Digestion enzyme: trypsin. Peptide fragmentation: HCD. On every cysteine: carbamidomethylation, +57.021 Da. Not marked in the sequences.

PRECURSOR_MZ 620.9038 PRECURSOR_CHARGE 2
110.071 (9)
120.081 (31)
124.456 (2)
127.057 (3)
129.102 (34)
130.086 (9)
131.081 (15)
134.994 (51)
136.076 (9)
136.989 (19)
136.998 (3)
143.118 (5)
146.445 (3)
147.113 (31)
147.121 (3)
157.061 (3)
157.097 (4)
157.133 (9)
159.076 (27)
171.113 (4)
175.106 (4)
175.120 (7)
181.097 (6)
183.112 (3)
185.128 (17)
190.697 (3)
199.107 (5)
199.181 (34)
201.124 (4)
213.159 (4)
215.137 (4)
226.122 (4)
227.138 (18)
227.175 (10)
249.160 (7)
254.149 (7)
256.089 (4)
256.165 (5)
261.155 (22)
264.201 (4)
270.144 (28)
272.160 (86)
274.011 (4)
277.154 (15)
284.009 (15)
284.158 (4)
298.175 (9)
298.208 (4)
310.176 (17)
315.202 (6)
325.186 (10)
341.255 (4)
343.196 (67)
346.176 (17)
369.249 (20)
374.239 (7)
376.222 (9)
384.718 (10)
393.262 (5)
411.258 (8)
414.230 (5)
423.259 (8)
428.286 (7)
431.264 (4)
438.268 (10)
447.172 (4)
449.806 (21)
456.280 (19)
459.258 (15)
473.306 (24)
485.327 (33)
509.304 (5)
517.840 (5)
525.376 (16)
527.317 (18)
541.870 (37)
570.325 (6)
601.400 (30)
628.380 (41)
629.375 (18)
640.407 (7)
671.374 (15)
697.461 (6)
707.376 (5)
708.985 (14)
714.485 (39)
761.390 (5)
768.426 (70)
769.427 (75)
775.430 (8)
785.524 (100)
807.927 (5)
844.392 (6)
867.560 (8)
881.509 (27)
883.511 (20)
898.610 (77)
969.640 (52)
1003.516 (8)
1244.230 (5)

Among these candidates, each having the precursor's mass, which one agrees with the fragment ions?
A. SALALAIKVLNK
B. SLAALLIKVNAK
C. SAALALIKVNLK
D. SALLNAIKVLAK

A - SALALAIKVLNK. Matching the b and y ions to the spectrum gives 20 for A, 12 for B, 14 for C and 7 for D.

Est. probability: 0.99
Annotation:
- 147.113: y1 +K
- 261.155: y2 +N
- 374.239: y3 +L
- 473.306: y4 +V
- 601.400: y5 +K
- 714.485: y6 +I
- 785.524: y7 +A
- 393.262: y7^2+
- 898.610: y8 +L
- 449.806: y8^2+
- 969.640: y9 +A
- 485.327: y9^2+
- 541.870: y10^2+ +L
- 159.076: b2 +SA
- 272.160: b3 +L
- 343.196: b4 +A
- 456.280: b5 +L
- 527.317: b6 +A
- 640.407: b7 +I
- 867.560: b9 +KV
- 129.102: y1-18
- 130.086: y1-17
- 697.461: y6-17
- 254.149: b3-18
- 325.186: b4-18
- 438.268: b5-18
- 509.304: b6-18
- 131.081: a2
- 315.202: a4
- 428.286: a5
- 157.133: AL-28 internal
- 185.128: AL internal
- 213.159: VL internal
- 256.165: ALA internal
- 341.255: IKV internal
- 369.249: ALAL internal